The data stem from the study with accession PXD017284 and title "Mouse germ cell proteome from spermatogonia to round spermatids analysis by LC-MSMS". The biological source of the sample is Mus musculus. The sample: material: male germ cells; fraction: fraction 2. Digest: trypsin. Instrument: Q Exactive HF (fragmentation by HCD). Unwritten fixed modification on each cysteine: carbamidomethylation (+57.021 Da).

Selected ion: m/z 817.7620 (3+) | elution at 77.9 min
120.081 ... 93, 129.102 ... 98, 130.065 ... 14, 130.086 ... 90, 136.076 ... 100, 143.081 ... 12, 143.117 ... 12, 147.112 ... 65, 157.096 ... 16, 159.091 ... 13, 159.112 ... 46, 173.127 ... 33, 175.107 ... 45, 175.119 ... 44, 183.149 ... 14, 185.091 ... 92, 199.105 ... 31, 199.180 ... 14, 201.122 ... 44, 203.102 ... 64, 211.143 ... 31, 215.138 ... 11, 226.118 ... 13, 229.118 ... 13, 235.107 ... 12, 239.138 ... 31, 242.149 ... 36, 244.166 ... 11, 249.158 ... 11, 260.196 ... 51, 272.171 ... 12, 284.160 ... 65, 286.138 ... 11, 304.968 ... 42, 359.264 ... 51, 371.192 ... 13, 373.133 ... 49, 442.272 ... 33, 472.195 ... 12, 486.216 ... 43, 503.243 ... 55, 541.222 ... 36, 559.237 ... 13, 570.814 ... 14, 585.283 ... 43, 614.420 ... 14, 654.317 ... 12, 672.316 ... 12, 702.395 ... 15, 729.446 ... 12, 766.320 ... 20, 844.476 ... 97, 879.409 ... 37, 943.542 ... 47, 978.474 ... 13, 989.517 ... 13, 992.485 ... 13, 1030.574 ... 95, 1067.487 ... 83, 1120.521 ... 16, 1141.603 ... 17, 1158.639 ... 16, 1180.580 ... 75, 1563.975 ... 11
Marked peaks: 129.102 -> y1-H2O | 130.086 -> y1-NH3 | 136.076 -> Imm-Y | 143.081 -> AA internal | 147.112 -> y1 | 173.127 -> TV-CO internal | 175.107 -> a2 | 185.091 -> b2-H2O | 201.122 -> TV internal | 203.102 -> b2 | 242.149 -> LQ internal | 260.196 -> y2 | 284.160 -> b3-H2O | 359.264 -> y3 | 371.192 -> DAAI internal | 373.133 -> DDAA internal | 570.814 -> y11-H2O^2 | 614.420 -> y6 | 729.446 -> y7 | 844.476 -> y8 | 943.542 -> y9 | 1030.574 -> y10 | 1067.487 -> b9 | 1141.603 -> y11-NH3 | 1158.639 -> y11 | 1180.580 -> b10
Candidate: TTVTEDKYEILQSVDDAAIVIK
Assignment confidence: confident, 99%
Mods: none | Calculated monoisotopic mass: 2450.2792 Da | Matched intensity: 61% | Protein: Interleukin enhancer-binding factor 3 (Ilf3, Q9Z1X4) | Observed mass: 2450.264 Da | Cleavage: one end was not made by the enzyme | Order taken from the database: V3-E9, A17-I19